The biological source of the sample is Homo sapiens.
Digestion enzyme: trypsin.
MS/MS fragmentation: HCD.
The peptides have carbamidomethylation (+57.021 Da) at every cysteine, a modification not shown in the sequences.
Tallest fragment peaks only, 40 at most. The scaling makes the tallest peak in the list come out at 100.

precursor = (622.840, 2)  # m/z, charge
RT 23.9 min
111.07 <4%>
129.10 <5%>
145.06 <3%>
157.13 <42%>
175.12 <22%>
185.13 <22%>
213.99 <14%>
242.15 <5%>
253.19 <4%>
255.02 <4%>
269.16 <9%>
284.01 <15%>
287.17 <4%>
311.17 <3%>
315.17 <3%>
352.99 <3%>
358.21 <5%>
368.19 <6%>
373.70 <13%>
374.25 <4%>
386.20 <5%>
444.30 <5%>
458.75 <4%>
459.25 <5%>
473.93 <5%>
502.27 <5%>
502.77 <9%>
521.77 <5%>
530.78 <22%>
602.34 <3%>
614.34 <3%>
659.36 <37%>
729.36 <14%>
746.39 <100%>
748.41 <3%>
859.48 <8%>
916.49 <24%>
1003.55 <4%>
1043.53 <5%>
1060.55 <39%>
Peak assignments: 145.06 is internal GS; 157.13 is a2; 175.12 is y1; 185.13 is b2; 242.15 is b3; 311.17 is b4-H2O; 315.17 is internal LGSG; 358.21 is a5; 368.19 is b5-H2O; 373.70 is y7 2+; 374.25 is y3; 386.20 is b5; 458.75 is y9 2+; 459.25 is y9 2+ isotope; 502.27 is y10 2+; 521.77 is y11-H2O 2+; 530.78 is y11 2+; 602.34 is y5; 659.36 is y6; 729.36 is y7-NH3; 746.39 is y7; 859.48 is y8; 916.49 is y9; 1043.53 is y11-NH3; 1060.55 is y11
Rank 1: ALGSGISGNNAKR
ID confidence: 0.99
Modified residues: none
Theoretical neutral mass: 1243.6633 Da
Bond coverage: 9 of 12
From protein: Serine/threonine-protein kinase 40 (STK40, Q8N2I9)
Residues: 19-31
Species: Homo sapiens
Neutral mass: 1243.665 Da